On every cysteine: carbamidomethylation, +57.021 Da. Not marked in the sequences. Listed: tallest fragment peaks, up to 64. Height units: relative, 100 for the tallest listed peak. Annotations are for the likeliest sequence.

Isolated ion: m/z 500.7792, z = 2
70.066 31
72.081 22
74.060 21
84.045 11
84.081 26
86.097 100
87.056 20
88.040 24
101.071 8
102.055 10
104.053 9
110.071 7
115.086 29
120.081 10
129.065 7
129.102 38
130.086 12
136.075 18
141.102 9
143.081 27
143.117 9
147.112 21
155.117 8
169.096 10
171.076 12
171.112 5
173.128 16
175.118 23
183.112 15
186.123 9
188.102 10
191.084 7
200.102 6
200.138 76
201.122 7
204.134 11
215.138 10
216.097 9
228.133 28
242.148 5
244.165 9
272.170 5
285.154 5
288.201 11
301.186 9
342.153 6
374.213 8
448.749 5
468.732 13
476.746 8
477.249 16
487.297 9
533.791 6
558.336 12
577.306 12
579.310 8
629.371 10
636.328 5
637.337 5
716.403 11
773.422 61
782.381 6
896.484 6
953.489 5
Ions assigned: 175.118 is y1 +R | 374.213 is y3 +AQ | 487.297 is y4 +L | 558.336 is y5 +A | 629.371 is y6 +A | 716.403 is y7 +S | 773.422 is y8 +G | 228.133 is b2 +NL | 285.154 is b3 +G | 87.056 is a1 | 200.138 is a2 | 216.097 is GSA internal | 84.045 is Q-NH3 immonium | 86.097 is L/I immonium | 101.071 is Q immonium
Rank 1: NLGSAALAQR (near certain, 99%)
Chemical formula: C41H73N15O14
Monoisotopic mass: 999.5461 Da
Mass error: -2.3 ppm
Explained intensity: 39%
Cleavages seen: 7 of 9
Precursor neutral mass: 999.544 Da
Residues the ladder does not order: N1-L2, A8-Q9

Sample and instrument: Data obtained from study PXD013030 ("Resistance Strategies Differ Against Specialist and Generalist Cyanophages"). Sample details: organism: Synechococcus; treatment: cyanophage infection. Enzymatic digestion was performed using trypsin. Fragmentation by HCD; spectra measured on Q Exactive.